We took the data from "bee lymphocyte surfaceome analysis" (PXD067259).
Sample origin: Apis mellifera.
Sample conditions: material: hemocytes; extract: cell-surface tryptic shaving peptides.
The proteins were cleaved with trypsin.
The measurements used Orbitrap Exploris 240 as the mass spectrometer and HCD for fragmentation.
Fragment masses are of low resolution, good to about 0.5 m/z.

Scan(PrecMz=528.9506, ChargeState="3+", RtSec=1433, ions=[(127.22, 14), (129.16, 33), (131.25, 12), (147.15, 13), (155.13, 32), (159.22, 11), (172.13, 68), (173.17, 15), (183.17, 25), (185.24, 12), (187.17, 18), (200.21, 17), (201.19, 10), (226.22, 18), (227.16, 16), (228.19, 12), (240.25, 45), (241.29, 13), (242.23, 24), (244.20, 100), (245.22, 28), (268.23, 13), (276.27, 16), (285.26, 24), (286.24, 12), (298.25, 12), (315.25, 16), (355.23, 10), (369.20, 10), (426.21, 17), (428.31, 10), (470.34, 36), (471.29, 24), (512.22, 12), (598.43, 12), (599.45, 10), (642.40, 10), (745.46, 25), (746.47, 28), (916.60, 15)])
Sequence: GNLQADAGIFKPEPK
Confidence: firm
Other candidates: nothing close
Modified residues: none
Elemental formula: C71H113N19O22
Precursor mass error: -0.5 ppm
Share of listed intensity explained: 48%
Neutral mass: 1583.830 Da
Stretches of unproven order: G1-N2, Q4-I9
Explained peaks: 147.15 = y(1); 244.20 = y(2); 187.17 = y(3)²⁺; 470.34 = y(4); 598.43 = y(5); 745.46 = y(6); 172.13 = b(2); 285.26 = b(3); 129.16 = y(1)-H2O; 226.22 = y(2)-H2O; 155.13 = b(2)-NH3; 268.23 = b(3)-NH3; 355.23 = y(3)-H2O or b(8)-H2O²⁺